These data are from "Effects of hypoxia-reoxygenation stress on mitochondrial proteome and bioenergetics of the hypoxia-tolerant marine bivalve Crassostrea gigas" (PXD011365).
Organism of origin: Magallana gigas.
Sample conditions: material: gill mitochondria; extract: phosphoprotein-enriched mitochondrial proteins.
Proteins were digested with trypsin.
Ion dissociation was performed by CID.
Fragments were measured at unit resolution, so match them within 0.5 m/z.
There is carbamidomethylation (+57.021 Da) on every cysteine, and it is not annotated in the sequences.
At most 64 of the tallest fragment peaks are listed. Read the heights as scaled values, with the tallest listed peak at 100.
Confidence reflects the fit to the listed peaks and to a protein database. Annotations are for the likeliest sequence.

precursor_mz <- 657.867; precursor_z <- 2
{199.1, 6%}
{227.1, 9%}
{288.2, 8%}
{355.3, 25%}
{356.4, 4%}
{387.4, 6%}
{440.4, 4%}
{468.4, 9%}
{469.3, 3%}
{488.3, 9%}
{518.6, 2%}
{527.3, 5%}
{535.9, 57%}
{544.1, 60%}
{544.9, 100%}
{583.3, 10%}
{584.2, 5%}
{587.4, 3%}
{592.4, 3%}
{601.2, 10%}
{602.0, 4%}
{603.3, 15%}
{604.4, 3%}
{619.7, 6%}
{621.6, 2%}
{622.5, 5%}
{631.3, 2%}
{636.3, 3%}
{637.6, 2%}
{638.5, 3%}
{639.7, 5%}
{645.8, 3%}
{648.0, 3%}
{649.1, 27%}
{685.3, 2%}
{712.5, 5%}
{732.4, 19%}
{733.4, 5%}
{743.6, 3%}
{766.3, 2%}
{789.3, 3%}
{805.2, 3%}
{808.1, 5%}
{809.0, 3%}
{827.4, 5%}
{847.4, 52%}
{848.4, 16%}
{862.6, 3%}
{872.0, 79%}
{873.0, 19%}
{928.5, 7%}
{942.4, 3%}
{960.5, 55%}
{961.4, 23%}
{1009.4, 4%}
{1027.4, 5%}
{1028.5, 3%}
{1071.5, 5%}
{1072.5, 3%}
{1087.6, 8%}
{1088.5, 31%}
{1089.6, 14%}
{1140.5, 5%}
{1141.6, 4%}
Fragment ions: 199.1 -> a2; 227.1 -> b2; 288.2 -> y2; 355.3 -> b3; 356.4 -> b3 M+1; 387.4 -> y3; 440.4 -> a4; 468.4 -> b4; 469.3 -> b4 M+1; 488.3 -> y4; 535.9 -> y9-H2O++; 544.9 -> y9++; 583.3 -> b5; 601.2 -> y10++; 603.3 -> y5; 604.4 -> y5 M+1; 649.1 -> precursor-H2O++; 732.4 -> y6; 733.4 -> y6 M+1; 827.4 -> b7; 847.4 -> y7; 848.4 -> y7 M+1; 928.5 -> b8; 942.4 -> y8-H2O; 960.5 -> y8; 961.4 -> y8 M+1; 1071.5 -> y9-NH3; 1072.5 -> y9-NH3 M+1; 1088.5 -> y9; 1089.6 -> y9 M+1; 1140.5 -> b10; 1141.6 -> b10 M+1
Hits: {"ILQLDEDTVLR": 0.99}
PTMs: none
Calculated mass: 1313.7191 Da
Intensity explained: 68%
Backbone bonds with an ion: 10 of 10
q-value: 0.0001
Observed mass: 1313.719 Da
Residues the ladder does not order: none